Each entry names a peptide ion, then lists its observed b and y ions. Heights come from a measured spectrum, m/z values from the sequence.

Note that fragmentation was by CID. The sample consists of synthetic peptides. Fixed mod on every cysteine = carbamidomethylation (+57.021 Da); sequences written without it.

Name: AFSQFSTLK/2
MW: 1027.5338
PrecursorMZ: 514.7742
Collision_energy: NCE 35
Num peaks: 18
147.113 1 y1
219.113 26 b2
260.197 2 y2
306.145 8 b3
361.245 6 y3
362.205 1 y6^2
405.721 9 y7^2
434.203 10 b4
448.277 13 y4
479.256 12 y8^2
581.272 6 b5
595.345 42 y5
668.304 3 b6
723.404 14 y6
769.352 2 b7
810.436 100 y7
882.436 5 b8
957.504 1 y8

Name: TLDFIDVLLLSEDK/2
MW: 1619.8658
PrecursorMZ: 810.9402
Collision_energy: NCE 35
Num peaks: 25
262.140 12 y2
330.166 10 b3
391.182 18 y3
409.237 1 y7^2
477.234 9 b4
478.214 85 y4
590.318 14 b5
591.298 50 y5
646.361 3 y11^2
704.383 53 y6
705.345 19 b6
760.416 7 y13^2
804.414 1 b7
817.467 21 y7
916.535 20 y8
917.498 28 b8
1030.582 32 b9
1031.562 100 y9
1143.666 58 b10
1144.646 45 y10
1230.698 29 b11
1291.714 13 y11
1359.741 1 b12
1406.741 41 y12
1474.768 4 b13

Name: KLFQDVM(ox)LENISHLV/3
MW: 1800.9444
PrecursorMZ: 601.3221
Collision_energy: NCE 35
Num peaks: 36
195.131 1 b3^2
228.134 2 y4^2
231.170 4 y2
242.186 4 b2
366.208 2 b6^2
368.229 14 y3
389.255 8 b3
406.219 5 y7^2
439.726 23 b7^2
455.261 54 y4
462.761 6 y8^2
496.268 13 b8^2
517.313 100 b4
536.279 30 y9^2
560.789 42 b9^2
568.345 21 y5
617.810 9 b10^2
632.340 11 b5
643.326 4 y11^2
674.352 78 b11^2
682.388 53 y6
707.356 12 y12^2
717.869 13 b12^2
731.409 26 b6
780.890 12 y13^2
786.398 46 b13^2
811.431 18 y7
837.432 5 y14^2
842.940 72 b14^2
878.444 15 b7
924.515 11 y8
991.528 6 b8
1071.550 7 y9
1120.571 3 b9
1170.619 1 y10
1234.614 1 b10

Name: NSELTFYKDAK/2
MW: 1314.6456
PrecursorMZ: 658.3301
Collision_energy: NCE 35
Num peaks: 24
202.082 5 b2
218.150 29 y2
331.125 22 b3
333.177 7 y3
444.209 8 b4
461.272 6 y4
492.245 2 b8^2
493.271 5 y8^2
545.257 7 b5
549.759 2 b9^2
557.793 11 y9^2
585.277 2 b10^2
601.309 14 y10^2
624.335 18 y5
692.325 3 b6
771.404 30 y6
855.388 4 b7
872.451 58 y7
983.483 2 b8
985.535 45 y8
1098.510 100 b9
1114.578 10 y9
1169.547 13 b10
1201.610 1 y10

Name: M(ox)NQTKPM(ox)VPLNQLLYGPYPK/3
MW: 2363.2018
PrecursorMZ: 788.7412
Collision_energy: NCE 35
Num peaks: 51
244.166 7 y2
262.086 2 b2
281.155 2 y5^2
310.147 3 b5^2
362.687 3 y6^2
390.144 9 b3
407.229 3 y3
419.229 1 y7^2
432.191 5 b7^2
475.771 2 y8^2
481.725 17 b8^2
491.192 11 b4
504.282 18 y4
530.252 5 b9^2
539.800 4 y9^2
561.303 61 y5
586.794 12 b10^2
619.287 13 b5
643.815 10 b11^2
653.364 6 y11^2
701.890 100 y12^2
707.844 60 b12^2
716.340 7 b6
724.366 70 y6
751.424 26 y13^2
764.387 40 b13^2
820.929 6 b14^2
824.942 4 y14^2
837.451 62 y7
863.375 2 b7
902.460 24 b15^2
930.971 7 b16^2
937.516 10 y16^2
950.535 46 y8
962.443 62 b8
979.497 11 b17^2
988.040 16 y17^2
1052.069 11 y18^2
1059.496 9 b9
1061.029 27 b18^2
1078.593 17 y9
1109.090 3 y19^2
1109.555 5 b19^2
1172.580 4 b10
1192.636 24 y10
1286.623 2 b11
1305.720 5 y11
1402.773 12 y12
1414.682 1 b12
1501.841 1 y13
1648.877 1 y14

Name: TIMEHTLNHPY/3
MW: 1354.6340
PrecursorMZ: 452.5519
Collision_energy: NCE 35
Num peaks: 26
182.081 1 y1
208.600 1 y3^2
215.139 7 b2
279.134 2 y2
306.644 1 b5^2
322.164 1 y5^2
346.180 1 b3
357.168 1 b6^2
372.687 1 y6^2
413.710 1 b7^2
416.193 1 y3
441.217 3 y7^2
475.222 1 b4
505.738 2 y8^2
530.236 1 y4
539.261 3 b9^2
571.258 100 y9^2
587.787 1 b10^2
612.281 1 b5
627.800 3 y10^2
643.320 1 y5
713.329 1 b6
744.367 1 y6
881.426 1 y7
940.456 1 b8
1010.469 1 y8

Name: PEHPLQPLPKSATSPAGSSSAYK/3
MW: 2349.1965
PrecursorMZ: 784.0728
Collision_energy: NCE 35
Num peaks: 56
227.103 1 b2
231.111 1 b4^2
278.142 1 y5^2
310.176 2 y2
350.169 1 y7^2
364.162 10 b3
381.213 1 y3
400.208 1 b7^2
434.214 2 y9^2
456.751 2 b8^2
461.214 1 b4
468.245 1 y4
477.730 2 y10^2
505.277 1 b9^2
528.254 1 y11^2
555.277 2 y5
569.324 1 b10^2
574.298 6 b5
607.288 2 y13^2
642.309 2 y6
648.359 7 b12^2
671.336 4 y14^2
698.883 11 b13^2
699.331 11 y7
719.862 13 y15^2
742.399 16 b14^2
770.368 4 y8
790.925 1 b15^2
799.410 1 b7
824.931 18 y17^2
826.444 4 b16^2
854.954 2 b17^2
867.421 25 y9
888.960 1 y18^2
898.471 2 b18^2
912.494 17 b8
941.987 1 b19^2
945.502 7 y19^2
954.453 11 y10
985.503 6 b20^2
994.028 100 y20^2
1009.547 1 b9
1021.021 5 b21^2
1055.500 8 y11
1062.558 9 y21^2
1102.553 4 b22^2
1126.537 3 y12
1137.641 1 b10
1213.570 9 y13
1224.674 1 b11
1295.711 1 b12
1341.664 1 y14
1438.717 5 y15
1483.790 1 b14
1551.801 1 y16
1648.854 2 y17

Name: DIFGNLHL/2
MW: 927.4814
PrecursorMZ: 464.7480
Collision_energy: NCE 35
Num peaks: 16
132.102 1 y1
229.118 27 b2
269.161 2 y2
350.692 14 y6^2
376.187 7 b3
382.245 1 y3
399.201 6 b7^2
407.235 1 y7^2
433.208 1 b4
496.288 2 y4
547.251 1 b5
553.309 20 y5
660.335 1 b6
700.378 100 y6
797.394 4 b7
813.462 1 y7

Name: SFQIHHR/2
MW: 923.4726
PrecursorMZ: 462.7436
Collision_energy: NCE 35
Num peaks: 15
175.119 31 y1
235.108 17 b2
281.664 1 y4^2
307.158 1 b5^2
312.178 81 y2
345.693 30 y5^2
363.166 36 b3
419.228 22 y6^2
449.237 100 y3
476.250 12 b4
562.321 73 y4
613.309 46 b5
690.379 46 y5
750.368 31 b6
837.448 2 y6